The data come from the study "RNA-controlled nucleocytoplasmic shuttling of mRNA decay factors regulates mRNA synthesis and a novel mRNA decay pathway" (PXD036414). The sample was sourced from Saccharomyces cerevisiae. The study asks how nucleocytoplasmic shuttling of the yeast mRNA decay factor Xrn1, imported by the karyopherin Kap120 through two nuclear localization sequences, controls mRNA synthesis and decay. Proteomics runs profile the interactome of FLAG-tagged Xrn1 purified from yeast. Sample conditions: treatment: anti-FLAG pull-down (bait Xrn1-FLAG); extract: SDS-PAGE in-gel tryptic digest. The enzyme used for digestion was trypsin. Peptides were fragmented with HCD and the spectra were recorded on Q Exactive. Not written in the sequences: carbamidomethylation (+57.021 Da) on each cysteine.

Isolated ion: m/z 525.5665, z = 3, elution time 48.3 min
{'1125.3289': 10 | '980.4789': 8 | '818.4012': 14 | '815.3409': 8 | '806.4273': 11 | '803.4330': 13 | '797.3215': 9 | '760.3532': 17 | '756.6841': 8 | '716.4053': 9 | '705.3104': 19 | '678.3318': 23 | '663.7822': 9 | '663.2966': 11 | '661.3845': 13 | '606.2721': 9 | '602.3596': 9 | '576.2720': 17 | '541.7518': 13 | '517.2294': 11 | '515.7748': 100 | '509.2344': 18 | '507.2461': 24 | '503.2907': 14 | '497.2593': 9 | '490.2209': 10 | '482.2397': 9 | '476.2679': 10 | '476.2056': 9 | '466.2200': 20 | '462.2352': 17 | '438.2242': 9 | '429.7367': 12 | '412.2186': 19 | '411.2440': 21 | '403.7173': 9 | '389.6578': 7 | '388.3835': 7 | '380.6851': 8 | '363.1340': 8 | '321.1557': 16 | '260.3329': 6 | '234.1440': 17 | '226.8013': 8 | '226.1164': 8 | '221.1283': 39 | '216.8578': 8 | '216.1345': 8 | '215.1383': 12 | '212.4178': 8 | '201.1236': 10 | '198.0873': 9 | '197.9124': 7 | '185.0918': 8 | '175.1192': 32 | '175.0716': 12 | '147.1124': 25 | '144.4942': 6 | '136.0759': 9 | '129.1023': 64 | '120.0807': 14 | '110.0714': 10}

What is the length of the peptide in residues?
14 residues in total.

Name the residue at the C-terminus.
K, lysine.

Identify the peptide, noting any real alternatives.
TFDEHNAPNSNSNK, almost certain, 98%

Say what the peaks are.
imm H at 110.0714; imm F at 120.0807; y1-H2O at 129.1023; y1 at 147.1124; a2 at 221.1283; y7++ at 380.6851; y4 at 462.2352; y10++ at 541.7518; y11++ at 606.2721; y6 at 663.2966; y12++ at 663.7822; y7 at 760.3532; b7-H2O at 797.3215; b7 at 815.3409

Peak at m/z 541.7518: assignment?
m/z 541.7518 = y10++; the last 10 residues (HNAPNSNSNK), charge 2+.

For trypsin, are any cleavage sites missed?
No, none.